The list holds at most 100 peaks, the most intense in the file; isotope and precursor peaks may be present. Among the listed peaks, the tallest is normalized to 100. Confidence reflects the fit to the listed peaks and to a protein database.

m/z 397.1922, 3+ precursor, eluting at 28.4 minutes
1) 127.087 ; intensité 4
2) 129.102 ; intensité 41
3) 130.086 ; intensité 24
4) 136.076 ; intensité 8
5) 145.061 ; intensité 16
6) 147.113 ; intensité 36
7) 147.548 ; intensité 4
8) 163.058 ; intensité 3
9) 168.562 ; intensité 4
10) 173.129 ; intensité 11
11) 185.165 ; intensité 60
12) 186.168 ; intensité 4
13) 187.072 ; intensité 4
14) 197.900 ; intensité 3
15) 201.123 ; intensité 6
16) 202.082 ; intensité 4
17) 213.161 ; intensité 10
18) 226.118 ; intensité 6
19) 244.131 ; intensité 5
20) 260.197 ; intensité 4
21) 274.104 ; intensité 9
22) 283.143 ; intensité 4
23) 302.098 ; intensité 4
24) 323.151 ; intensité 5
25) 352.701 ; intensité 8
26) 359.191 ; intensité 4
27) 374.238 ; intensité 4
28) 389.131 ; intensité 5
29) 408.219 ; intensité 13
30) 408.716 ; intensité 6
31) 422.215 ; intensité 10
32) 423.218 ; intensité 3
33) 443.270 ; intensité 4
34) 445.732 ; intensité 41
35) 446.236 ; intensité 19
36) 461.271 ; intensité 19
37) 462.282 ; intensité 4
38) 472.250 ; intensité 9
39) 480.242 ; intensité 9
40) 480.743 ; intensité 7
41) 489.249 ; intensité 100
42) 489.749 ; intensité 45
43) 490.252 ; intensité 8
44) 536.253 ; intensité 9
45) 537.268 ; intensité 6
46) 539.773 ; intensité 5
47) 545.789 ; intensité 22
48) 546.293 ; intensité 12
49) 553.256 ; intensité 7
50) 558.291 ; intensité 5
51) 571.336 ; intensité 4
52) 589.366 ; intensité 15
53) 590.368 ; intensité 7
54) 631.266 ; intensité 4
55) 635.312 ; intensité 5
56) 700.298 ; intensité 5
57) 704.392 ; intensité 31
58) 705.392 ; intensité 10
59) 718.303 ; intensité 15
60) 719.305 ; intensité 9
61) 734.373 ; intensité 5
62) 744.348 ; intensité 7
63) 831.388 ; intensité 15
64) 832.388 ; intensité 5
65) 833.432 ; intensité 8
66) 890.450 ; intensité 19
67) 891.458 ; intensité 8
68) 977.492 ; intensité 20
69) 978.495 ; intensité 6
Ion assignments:
  489.249 y8++
  489.749 y8++ M+1
  129.102 y1-H2O+
  445.732 y7++
  147.113 y1+
  130.086 y1-NH3+
  977.492 y8+
  446.236 y7++ M+1
  890.450 y7+
  831.388 b7+
  480.242 y8-H2O++
  891.458 y7+ M+1
  490.252 y8++ M+2
  480.743 y8-H2O++ M+1
  978.495 y8+ M+1
  832.388 b7+ M+1
  539.773 y9++
  359.191 y3+
Interpretation: [Gln->pyro-Glu]-QTSMFPRDPK
Certainty: 0.80
Measured neutral mass: 1188.555 Da

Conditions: The analysed material came from Mus musculus. The proteins were cleaved with trypsin. Precursors were fragmented using HCD; instrument: Orbitrap Exploris 480.